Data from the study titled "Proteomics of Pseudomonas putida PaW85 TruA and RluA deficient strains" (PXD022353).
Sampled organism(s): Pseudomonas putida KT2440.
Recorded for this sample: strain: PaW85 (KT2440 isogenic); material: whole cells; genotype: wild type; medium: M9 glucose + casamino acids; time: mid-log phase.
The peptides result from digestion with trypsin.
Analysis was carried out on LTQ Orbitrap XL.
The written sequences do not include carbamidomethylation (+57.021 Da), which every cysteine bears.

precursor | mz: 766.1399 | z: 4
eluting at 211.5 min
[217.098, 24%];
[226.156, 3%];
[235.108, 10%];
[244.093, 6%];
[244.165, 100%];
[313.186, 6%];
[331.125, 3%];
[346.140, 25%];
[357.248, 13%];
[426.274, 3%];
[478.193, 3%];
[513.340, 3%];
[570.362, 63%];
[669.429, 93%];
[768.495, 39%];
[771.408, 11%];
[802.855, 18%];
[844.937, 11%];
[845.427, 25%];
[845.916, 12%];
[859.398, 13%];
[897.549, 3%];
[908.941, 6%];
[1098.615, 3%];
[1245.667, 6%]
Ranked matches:
#1 FSEPDVDDKGNITEGLVFSNEVVGGVIPK | 0.90
Calculated mass: 3060.5292 Da
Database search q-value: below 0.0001
From protein: Elongation factor G 1 (fusA, Q88QN8)
Location: 531-559
Species: Pseudomonas putida
Measured neutral mass: 3060.530 Da
Peak assignments: y2 (244.165); y7 (669.429); y6 (570.362); y8 (768.495); b3-H2O (346.140); b2-H2O (217.098); b15++ (802.855); b16++ (859.398); y3 (357.248); b2 (235.108); internal NE (244.093); internal VVGG (313.186); b17++ (908.941); y12 (1245.667); y11 (1098.615); internal FSNE (478.193); internal SNE (331.125); y2-H2O (226.156); y5 (513.340); y9 (897.549)